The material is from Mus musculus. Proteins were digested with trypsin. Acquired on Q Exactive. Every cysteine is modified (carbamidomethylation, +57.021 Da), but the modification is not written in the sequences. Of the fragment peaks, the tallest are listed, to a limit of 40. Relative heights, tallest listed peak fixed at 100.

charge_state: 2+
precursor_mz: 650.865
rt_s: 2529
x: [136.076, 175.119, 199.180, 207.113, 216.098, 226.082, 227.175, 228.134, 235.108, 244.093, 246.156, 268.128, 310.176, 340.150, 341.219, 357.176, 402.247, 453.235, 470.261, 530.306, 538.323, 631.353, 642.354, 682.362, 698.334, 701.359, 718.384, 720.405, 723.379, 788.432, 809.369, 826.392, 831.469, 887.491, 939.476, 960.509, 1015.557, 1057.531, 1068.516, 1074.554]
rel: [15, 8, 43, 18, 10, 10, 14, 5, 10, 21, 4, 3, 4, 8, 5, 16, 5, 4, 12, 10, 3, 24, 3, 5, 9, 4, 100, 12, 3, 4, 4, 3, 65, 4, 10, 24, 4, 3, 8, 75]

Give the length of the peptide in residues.
Length: 11 residues.

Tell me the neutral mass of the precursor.
Result 1299.715 Da; calc: (m/z − 1.00728) × 2.

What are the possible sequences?
LINELSTQK[Formyl]AR
Confidence in the match: probable
Other candidates: none found

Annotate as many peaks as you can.
175.119 y1+
199.180 a2+
216.098 NE-CO internal
226.082 NE-H2O internal
227.175 b2+
228.134 IN internal
244.093 NE internal
246.156 y2+
341.219 b3+
357.176 INE internal
402.247 y3+
453.235 b4-NH3+
470.261 b4+
530.306 y4+
631.353 y5+
642.354 parent-NH3++
701.359 y6-NH3+
718.384 y6+
831.469 y7+
960.509 y8+
1057.531 y9-NH3+
1074.554 y9+

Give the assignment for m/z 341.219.
You are looking at b3+ at m/z 341.219, which corresponds to the first 3 residues (LIN), charge 1+.

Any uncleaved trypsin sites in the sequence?
None.